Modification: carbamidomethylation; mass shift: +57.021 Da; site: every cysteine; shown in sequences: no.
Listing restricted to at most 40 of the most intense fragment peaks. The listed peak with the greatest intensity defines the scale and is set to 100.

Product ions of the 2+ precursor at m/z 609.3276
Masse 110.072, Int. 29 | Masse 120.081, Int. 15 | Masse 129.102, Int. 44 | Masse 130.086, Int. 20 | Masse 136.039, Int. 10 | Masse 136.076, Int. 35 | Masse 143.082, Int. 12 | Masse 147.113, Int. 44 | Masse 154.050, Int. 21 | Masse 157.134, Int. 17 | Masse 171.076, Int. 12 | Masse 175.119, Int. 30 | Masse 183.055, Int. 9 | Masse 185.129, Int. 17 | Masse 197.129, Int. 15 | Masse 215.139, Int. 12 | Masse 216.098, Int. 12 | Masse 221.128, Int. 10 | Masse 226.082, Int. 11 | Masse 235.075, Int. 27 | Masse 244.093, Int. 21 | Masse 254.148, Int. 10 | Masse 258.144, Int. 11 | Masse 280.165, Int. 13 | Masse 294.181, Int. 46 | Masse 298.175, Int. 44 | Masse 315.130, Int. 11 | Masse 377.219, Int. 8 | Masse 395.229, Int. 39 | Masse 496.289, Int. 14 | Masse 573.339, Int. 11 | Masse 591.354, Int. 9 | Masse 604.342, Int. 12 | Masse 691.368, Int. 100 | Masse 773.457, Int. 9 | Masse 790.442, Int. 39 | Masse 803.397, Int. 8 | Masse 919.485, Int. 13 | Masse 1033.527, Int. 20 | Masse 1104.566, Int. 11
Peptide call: IANEVSSTQIR (0.99)
Mods: none
Calculated mass: 1216.6412 Da
Mass error: -0.4 ppm
Intensity explained: 32%
Backbone bonds with an ion: 7 of 10
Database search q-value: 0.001
Neutral mass: 1216.641 Da
Cleavage: one end was not made by the enzyme
Residues whose order the peaks leave open: S7-I10
Peak identities:
157.134,a_2
175.119,y_1
185.129,b_2
315.130,int ANE
604.342,y_5
691.368,y_6
790.442,y_7
919.485,y_8
1033.527,y_9
1104.566,y_10

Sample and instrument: The study's record names Spodoptera frugiperda and Trichoplusia ni. Conditions of this sample: strain: Sf21; material: cells; extract: tryptic peptides, high pH reversed-phase prefractionated; method: MaxQuant Andromeda peak list, HCD FTMS. Peptides were produced with trypsin as the protease. The peak lists were processed by MaxQuant, which moves fragments of known charge to their 1+ m/z.